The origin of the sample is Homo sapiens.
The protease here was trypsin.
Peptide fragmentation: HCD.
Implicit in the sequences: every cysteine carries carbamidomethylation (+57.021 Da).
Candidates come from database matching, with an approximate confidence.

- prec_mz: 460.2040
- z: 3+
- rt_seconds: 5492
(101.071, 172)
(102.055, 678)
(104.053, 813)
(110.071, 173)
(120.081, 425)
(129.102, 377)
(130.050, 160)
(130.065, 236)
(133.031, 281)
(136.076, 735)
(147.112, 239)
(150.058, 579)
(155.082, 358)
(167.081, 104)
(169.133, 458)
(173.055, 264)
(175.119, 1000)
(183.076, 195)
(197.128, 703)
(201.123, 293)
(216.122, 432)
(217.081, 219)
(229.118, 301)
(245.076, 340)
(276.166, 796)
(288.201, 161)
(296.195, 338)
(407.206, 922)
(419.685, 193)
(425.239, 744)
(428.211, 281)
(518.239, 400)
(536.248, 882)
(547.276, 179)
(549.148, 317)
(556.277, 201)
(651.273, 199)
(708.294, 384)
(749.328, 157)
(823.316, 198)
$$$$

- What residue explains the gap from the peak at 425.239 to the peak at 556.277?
  The two peaks differ by 131.038; this matches methionine (M), residue mass 131.040.

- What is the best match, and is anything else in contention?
  PVVEMDGDEMTR (confidence 0.99)

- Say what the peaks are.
  immonium E 102.055, immonium M 104.053, a2 169.133, DG internal 173.055, y1 175.119, b2 197.128, VE-CO internal 201.123, DE-CO internal 217.081, VE internal 229.118, DE internal 245.076, y2 276.166, b3 296.195, y3 407.206, b4 425.239, y4-H2O 518.239, y4 536.248, b5 556.277, y5 651.273, y6 708.294, y7 823.316